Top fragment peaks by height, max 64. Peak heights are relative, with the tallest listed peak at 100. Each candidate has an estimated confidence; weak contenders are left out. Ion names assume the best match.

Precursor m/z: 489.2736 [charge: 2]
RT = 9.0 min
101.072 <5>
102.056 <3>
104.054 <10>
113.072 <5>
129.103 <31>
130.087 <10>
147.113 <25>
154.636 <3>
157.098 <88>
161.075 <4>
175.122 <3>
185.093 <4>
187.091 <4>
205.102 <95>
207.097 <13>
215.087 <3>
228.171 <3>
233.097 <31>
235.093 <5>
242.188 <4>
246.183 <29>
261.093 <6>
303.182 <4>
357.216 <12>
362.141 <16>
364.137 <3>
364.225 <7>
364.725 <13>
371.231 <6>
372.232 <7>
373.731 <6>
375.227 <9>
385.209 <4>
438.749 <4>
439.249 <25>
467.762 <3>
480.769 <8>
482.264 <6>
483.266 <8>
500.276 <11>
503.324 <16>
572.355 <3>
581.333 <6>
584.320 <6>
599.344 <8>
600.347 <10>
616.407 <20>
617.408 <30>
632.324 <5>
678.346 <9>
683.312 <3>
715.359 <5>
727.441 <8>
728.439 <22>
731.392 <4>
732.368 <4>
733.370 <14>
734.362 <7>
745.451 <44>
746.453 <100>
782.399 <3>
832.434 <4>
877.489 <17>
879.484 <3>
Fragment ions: y1 (147.113), y2 (246.183), y3 (375.227), y4 (503.324), y5 (616.407), y6 (745.451), y7++ (438.749), b2 (233.097), b3 (362.141), b6 (732.368), y1-H2O (129.103), y1-NH3 (130.087), y2-H2O (228.171), y3-H2O (357.216), y6-H2O (727.441), y6-H2O++ (364.225), b2-H2O (215.087), a2 (205.102), int(EIK) (371.231), int(EIKE) (500.276), imm E (102.056), imm M (104.054)
Interpretation: TMEIKEVK, 0.99
Modified residues: none
Molecular formula: C42H76N10O14S
Calculated mass: 976.5263 Da
Precursor mass error: +6.5 ppm
Share of listed intensity explained: 45%
Precursor neutral mass: 976.533 Da
Residues whose order the peaks leave open: none

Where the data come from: Sample from Acididesulfobacillus acetoxydans. Experimental condition: strain: DSM 29876; material: cells; medium: anoxic basal medium with glycerol and yeast extract; time: mid-exponential phase; treatment: sulfate as electron acceptor (20 mM sulfate). Protease used: trypsin. Run on Orbitrap Exploris 480, fragmented with HCD.